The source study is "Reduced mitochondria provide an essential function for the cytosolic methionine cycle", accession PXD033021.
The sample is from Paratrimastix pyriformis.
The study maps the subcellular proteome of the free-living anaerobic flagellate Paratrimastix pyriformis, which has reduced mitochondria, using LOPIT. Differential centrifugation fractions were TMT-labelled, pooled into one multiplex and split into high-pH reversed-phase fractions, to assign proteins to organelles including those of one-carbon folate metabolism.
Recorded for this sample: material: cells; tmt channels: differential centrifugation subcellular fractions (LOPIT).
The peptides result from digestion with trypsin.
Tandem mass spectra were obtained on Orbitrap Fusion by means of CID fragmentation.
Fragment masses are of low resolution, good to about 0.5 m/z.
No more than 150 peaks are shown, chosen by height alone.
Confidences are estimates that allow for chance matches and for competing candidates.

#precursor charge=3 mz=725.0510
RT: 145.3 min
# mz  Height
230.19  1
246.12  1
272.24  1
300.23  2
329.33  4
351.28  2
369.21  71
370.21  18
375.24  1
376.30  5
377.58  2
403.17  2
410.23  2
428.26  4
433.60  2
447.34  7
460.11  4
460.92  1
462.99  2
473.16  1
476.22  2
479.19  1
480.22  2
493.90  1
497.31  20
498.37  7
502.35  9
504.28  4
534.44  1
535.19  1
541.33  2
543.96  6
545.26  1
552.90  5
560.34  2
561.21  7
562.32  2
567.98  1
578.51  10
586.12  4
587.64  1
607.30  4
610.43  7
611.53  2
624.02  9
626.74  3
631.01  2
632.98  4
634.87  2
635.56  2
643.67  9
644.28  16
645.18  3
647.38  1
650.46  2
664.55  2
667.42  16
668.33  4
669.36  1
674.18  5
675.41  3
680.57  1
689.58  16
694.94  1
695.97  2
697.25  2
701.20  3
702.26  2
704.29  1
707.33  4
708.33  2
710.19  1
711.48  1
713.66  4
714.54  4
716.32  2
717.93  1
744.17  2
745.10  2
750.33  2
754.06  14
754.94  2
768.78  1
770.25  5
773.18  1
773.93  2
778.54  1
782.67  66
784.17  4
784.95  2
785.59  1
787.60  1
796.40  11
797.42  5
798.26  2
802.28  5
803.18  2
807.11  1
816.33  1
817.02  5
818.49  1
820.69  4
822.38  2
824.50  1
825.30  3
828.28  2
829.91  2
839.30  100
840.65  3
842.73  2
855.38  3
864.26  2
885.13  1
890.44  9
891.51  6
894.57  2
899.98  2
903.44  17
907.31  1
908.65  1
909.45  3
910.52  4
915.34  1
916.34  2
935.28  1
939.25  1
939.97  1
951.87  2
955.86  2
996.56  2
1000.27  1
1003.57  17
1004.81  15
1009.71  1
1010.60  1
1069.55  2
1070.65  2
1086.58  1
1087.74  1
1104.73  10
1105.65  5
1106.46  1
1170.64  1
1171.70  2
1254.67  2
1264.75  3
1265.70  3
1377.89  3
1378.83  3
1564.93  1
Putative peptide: [TMT6plex]-VFMDPALTC[Carbamidomethyl]IEGLQPPR 99%
PTMs: a TMT 6/10/11-plex tag on the N-terminus and carbamidomethylation on C9
Formula: C94[13C]4H158N23[15N]O27S2
Share of listed intensity explained: 60%
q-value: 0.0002
Measured neutral mass: 2172.131 Da
Residues whose order the peaks leave open: F2-M3, D4-A6, P15-R17
Fragment assignments: 369.21 y3 | 497.31 y4 | 610.43 y5 | 667.42 y6 | 796.40 y7 | 909.45 y8 | 784.17 y14^2+ | 329.33 b1 | 607.30 b3 | 890.44 b6 | 1003.57 b7 | 502.35 b7^2+ | 1104.73 b8 | 552.90 b8^2+ | 1264.75 b9 | 632.98 b9^2+ | 689.58 b10^2+ | 754.06 b11^2+ | 782.67 b12^2+ | 839.30 b13^2+ | 903.44 b14^2+ | 351.28 y3-H2O | 1265.70 y11-H2O | 624.02 b9-H2O^2+ | 370.21 y3 M+1 | 498.37 y4 M+1 | 611.53 y5 M+1 | 668.33 y6 M+1 | 797.42 y7 M+1 | 1105.65 b8 M+1